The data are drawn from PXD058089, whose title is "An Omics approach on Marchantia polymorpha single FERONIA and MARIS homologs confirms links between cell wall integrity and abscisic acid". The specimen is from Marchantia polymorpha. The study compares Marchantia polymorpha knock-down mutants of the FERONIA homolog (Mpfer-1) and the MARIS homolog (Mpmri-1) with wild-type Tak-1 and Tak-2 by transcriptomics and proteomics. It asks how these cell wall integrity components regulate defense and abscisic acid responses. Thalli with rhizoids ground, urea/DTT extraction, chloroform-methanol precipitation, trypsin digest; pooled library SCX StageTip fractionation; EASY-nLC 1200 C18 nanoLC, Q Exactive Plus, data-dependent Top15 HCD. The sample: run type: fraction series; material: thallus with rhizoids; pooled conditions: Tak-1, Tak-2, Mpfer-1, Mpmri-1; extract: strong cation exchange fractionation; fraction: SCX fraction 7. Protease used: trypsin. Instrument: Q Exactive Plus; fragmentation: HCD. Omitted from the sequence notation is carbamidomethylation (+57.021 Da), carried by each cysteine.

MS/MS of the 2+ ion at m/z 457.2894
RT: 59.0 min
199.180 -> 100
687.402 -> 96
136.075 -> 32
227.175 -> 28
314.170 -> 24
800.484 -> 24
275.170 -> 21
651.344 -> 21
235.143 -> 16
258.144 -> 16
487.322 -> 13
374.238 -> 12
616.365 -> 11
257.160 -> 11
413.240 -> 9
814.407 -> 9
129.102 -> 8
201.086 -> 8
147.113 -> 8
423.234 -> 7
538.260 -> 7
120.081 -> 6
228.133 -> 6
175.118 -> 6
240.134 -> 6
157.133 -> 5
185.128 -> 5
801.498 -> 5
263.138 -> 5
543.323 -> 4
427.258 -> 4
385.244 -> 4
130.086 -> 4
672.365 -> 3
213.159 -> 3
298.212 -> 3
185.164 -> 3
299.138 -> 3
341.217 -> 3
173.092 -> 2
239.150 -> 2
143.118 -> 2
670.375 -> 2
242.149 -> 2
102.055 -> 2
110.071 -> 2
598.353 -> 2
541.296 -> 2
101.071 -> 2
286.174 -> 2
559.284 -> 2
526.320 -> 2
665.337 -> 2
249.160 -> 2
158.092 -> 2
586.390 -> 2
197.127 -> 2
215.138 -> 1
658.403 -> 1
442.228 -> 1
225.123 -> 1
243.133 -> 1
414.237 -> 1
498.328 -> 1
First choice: LLAELVQK (0.99)
Monoisotopic mass: 912.5644 Da
Error: -0.2 ppm
Bonds covered: 7 of 7
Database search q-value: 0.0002
Neutral mass: 912.564 Da
Order not fixed by the main ion series: none
Marked peaks: 101.07 = immonium Q; 102.06 = immonium E; 129.10 = y(1)-H2O; 130.09 = y(1)-NH3; 147.11 = y(1); 157.13 = int LA-CO; 173.09 = int AE-CO; 185.13 = int LA; 185.16 = int LV-CO; 199.18 = a(2); 201.09 = int AE; 213.16 = int LV; 215.14 = int EL-CO; 225.12 = int EL-H2O; 227.18 = b(2); 228.13 = int VQ; 243.13 = int EL; 257.16 = y(2)-H2O; 258.14 = y(2)-NH3; 275.17 = y(2); 298.21 = b(3); 314.17 = int LAE; 341.22 = int LVQ; 374.24 = y(3); 413.24 = int AELV; 427.26 = b(4); 487.32 = y(4); 598.35 = y(5)-H2O; 616.37 = y(5); 670.38 = y(6)-NH3; 687.40 = y(6); 800.48 = y(7)